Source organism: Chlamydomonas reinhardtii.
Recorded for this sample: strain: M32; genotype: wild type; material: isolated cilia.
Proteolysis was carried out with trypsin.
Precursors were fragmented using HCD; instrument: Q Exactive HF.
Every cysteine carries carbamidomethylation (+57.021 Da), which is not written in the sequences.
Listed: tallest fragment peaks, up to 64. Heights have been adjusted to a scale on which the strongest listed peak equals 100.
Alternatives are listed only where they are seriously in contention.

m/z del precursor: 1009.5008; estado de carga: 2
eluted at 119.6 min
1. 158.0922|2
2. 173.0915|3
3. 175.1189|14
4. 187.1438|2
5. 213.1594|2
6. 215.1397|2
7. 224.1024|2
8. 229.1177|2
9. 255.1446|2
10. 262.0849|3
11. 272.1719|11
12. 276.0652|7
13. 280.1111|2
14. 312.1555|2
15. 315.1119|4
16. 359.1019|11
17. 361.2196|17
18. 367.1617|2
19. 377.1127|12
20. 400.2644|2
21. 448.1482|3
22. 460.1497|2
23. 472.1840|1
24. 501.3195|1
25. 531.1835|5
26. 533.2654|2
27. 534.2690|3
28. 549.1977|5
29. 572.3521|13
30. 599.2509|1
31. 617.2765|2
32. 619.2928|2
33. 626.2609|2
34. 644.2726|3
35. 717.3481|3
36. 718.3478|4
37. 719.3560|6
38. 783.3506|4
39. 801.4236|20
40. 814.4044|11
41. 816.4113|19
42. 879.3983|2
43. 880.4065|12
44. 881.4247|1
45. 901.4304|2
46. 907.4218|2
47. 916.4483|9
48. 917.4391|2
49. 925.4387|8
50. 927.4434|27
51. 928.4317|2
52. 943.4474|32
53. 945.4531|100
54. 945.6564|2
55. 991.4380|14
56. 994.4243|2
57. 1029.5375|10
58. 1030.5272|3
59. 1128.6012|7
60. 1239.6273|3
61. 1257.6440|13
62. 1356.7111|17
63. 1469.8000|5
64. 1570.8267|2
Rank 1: ATCDTIVEVLN(deam)GGDATKPR - very strong, 99%
Mods: deamidation on N11
Molecular formula: C83H140N24O32S
Calculated monoisotopic mass: 2016.9786 Da
Mass error: +4.2 ppm
Backbone bonds with an ion: 14 of 18
Observed mass: 2016.987 Da
Residues whose order the peaks leave open: A1-T2, C3-D4, G12-D14
Fragment assignments:
- 801.42: y_8
- 1356.71: y_13
- 175.12: y_1
- 572.35: y_5
- 1257.64: y_12
- 377.11: int. TCD
- 272.17: y_2
- 359.10: int. TCD-18
- 1029.54: y_10
- 916.45: y_9
- 1128.60: y_11
- 531.18: b_5-18
- 549.20: b_5
- 1469.80: y_14
- 315.11: b_3-18
- 644.27: b_6-18
- 1239.63: y_12-18
- 173.09: b_2
- 448.15: b_4
- 400.26: y_3
- 158.09: y_1-17
- 255.14: y_2-17
- 501.32: y_4